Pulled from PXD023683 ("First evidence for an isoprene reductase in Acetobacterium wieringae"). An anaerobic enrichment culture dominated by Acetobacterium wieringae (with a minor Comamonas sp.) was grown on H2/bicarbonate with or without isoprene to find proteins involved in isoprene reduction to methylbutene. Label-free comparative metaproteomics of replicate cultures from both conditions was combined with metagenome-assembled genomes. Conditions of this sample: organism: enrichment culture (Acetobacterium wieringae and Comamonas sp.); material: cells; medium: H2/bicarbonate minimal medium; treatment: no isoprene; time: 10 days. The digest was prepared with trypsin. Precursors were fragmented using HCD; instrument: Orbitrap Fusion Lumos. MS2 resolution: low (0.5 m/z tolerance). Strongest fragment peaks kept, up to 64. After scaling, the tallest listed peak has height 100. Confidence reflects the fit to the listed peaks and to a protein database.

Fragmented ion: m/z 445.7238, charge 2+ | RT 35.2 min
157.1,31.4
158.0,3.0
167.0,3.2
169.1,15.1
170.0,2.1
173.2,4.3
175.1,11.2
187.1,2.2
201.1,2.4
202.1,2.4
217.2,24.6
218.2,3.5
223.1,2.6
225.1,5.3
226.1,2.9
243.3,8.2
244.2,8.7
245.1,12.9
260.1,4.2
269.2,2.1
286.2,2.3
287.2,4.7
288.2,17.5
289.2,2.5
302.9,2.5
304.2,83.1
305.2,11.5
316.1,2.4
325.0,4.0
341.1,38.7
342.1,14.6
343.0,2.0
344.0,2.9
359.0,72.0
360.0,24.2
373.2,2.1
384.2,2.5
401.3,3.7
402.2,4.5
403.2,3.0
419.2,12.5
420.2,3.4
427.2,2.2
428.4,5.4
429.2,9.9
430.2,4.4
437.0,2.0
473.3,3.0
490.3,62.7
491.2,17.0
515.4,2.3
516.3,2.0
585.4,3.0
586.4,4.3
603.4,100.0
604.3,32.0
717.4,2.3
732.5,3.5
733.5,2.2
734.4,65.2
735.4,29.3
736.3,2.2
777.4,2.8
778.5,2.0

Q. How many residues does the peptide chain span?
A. The peptide has 7 residues.

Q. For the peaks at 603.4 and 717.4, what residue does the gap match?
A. A gap of 114.0 fits asparagine (N), residue mass 114.0.

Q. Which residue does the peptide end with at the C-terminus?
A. Arginine, R.

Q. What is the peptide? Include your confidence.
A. (ac)-MNLSDLR
Reliability: confident, 98%
Competing matches: n/a

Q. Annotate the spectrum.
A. y1-H2O at 157.1, y1 at 175.1, a2 at 260.1, b2 or y2 at 288.2, a3 at 373.2, b3-NH3 at 384.2, b3 at 401.3, y4-NH3 at 473.3, y4 at 490.3, y4 M+1 at 491.2, y5 at 603.4, y5 M+1 at 604.3, y6 at 717.4

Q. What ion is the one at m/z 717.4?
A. The identity of the m/z 717.4 peak is y6: the last 6 residues (NLSDLR), charge 1+.

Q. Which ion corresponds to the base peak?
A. The signal at m/z 603.4 is annotated y5: the last 5 residues (LSDLR), charge 1+.

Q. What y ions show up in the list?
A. y1, y4, y5 and y6.